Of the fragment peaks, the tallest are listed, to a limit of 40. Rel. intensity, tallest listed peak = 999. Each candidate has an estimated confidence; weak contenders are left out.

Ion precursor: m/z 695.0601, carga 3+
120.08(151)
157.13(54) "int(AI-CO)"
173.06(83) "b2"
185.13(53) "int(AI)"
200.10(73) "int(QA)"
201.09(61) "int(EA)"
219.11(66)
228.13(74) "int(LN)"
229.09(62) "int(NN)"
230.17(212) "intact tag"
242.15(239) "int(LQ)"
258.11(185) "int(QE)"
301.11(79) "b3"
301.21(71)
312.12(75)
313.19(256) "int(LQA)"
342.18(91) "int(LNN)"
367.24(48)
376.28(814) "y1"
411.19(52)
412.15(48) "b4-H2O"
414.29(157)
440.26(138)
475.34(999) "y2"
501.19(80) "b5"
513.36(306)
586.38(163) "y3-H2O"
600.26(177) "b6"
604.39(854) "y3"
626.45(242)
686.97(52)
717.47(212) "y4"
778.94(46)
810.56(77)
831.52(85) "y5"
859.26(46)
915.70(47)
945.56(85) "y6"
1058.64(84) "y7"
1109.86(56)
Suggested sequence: GDQEAVLQAILNNLEVK(tmt) (0.99)
Mods: a TMT 6/10/11-plex tag on K17; Chemical formula: C88[13C]4H156N23[15N]O30; Theoretical neutral mass: 2082.1524 Da; Precursor error: +2.9 ppm; Explained intensity: 76%; Cleavages seen: 11 of 16; From protein: Beta-1,3-galactosyl-O-glycosyl-glycoprotein beta-1,6-N-acetylglucosaminyltransferase 3 (GCNT3, O95395); Position in protein: 76-92; Taxon: Homo sapiens; Neutral mass: 2082.158 Da

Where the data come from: The sample was prepared from Homo sapiens. The sample: material: lung tissue; clinical group: never-smoker lung adenocarcinoma without EGFR or ALK alteration; extract: tryptic peptides, high-pH reversed-phase fraction, global proteome; fraction: 16. Enzyme: trypsin. MS/MS on Q Exactive, fragmentation by HCD.